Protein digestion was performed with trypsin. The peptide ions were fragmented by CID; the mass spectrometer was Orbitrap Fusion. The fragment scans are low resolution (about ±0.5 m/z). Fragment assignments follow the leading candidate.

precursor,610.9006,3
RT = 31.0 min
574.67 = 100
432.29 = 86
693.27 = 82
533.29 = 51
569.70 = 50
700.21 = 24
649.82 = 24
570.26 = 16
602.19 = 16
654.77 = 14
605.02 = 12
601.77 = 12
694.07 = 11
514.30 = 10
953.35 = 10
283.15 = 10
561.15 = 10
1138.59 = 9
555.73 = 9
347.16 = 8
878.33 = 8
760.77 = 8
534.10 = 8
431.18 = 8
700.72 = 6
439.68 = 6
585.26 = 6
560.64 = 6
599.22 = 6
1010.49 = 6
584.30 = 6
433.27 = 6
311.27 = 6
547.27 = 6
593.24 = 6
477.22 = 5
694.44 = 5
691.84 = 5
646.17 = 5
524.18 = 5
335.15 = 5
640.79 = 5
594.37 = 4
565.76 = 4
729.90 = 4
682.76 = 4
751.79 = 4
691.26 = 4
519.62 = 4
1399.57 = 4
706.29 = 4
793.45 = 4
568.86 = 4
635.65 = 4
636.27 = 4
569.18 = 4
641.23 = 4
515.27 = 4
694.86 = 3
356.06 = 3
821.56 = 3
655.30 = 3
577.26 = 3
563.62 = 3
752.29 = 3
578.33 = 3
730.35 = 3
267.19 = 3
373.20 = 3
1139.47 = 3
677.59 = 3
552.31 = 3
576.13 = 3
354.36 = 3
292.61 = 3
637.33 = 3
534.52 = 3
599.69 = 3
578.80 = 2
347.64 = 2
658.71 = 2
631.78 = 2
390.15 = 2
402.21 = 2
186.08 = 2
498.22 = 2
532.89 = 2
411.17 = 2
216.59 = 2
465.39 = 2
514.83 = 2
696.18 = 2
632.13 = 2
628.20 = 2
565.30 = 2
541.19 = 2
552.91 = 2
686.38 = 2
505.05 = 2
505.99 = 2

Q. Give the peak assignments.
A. 335.15 = y2 +C(cam)R; 432.29 = y3 +P; 533.29 = y4 +T; 693.27 = y5 +C(cam); 347.16 = y5^2; 878.33 = y7 +GQ; 439.68 = y7^2; 760.77 = y12^2; 311.27 = b2 +FY; 577.26 = b4 +EH; 706.29 = b5 +E; 793.45 = b6 +S; 953.35 = b7 +C(cam); 477.22 = b7^2; 1010.49 = b8 +G; 1138.59 = b9 +Q; 569.70 = b9^2; 649.82 = b10^2 +C(cam); 1399.57 = b11 +T; 700.21 = b11^2; 283.15 = a2; 561.15 = b9-18^2 or b9-17^2; 605.02 = prec-18^3; 433.27 = y3 13C; 534.10 = y4 13C; 1139.47 = b9 13C

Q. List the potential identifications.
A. {"FYEHESC(cam)GQC(cam)TPC(cam)R": "confident"}

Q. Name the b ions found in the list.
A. b2, b4, b5, b6, b7, b8, b9, b10 and b11.

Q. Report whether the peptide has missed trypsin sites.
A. Missed sites: 0.

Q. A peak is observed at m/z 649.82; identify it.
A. m/z 649.82, ion b10^2, the first 10 residues (FYEHESCGQC), charge 2+.

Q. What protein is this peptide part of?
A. NADH dehydrogenase [ubiquinone] flavoprotein 1, mitochondrial (AB1Y20_008439, A0AB34IT19), residues 371 to 384.